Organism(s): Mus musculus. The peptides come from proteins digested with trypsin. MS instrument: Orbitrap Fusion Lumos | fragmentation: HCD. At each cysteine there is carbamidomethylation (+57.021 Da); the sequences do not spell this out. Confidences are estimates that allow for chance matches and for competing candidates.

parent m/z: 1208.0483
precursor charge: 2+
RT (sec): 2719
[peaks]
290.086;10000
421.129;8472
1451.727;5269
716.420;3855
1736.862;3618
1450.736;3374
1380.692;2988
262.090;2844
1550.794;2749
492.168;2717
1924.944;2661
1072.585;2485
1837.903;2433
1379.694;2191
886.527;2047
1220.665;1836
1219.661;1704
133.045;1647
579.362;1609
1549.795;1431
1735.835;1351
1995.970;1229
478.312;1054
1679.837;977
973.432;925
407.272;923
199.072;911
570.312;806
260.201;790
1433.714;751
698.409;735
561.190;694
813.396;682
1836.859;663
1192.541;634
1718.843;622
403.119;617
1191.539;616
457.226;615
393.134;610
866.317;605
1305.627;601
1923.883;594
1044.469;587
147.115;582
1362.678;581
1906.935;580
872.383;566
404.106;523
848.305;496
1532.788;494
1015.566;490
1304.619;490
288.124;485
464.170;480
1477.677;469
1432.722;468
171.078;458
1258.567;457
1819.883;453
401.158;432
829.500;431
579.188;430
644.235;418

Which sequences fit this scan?
CEMASTGEVACFGEGIHTAFLK, confident, 99%

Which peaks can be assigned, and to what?
- 290.086: b2
- 421.129: b3
- 1451.727: y13 isotope
- 716.420: y6
- 1450.736: y13
- 1380.692: y12 isotope
- 262.090: a2
- 492.168: b4
- 1072.585: y10
- 1379.694: y12
- 886.527: y8
- 1220.665: y11 isotope
- 1219.661: y11
- 133.045: a1
- 579.362: y5
- 1549.795: y14
- 1735.835: y16
- 478.312: y4
- 407.272: y3
- 260.201: y2
- 1433.714: y13-NH3
- 698.409: y6-H2O
- 561.190: b5-H2O
- 1718.843: y16-NH3
- 403.119: b3-H2O
- 457.226: internal HTAF
- 393.134: a3
- 866.317: b8
- 147.115: y1
- 1362.678: y12-NH3
- 1906.935: y18-NH3
- 848.305: b8-H2O
- 1532.788: y14-NH3
- 1015.566: y9
- 288.124: internal TGE
- 464.170: a4
- 1432.722: y13-H2O
- 1819.883: y17-NH3
- 829.500: y7
- 579.188: b5

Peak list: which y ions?
y1, y2, y3, y4, y5, y6, y7, y8, y9, y10, y11, y12, y13, y14 and y16.

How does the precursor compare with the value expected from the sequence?
With a calculated m/z of 1208.0425, the error comes to +4.8 ppm.

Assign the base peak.
Peak m/z 290.086 -> b2: the first 2 residues (CE), charge 1+.

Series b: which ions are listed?
b2, b3, b4, b5 and b8.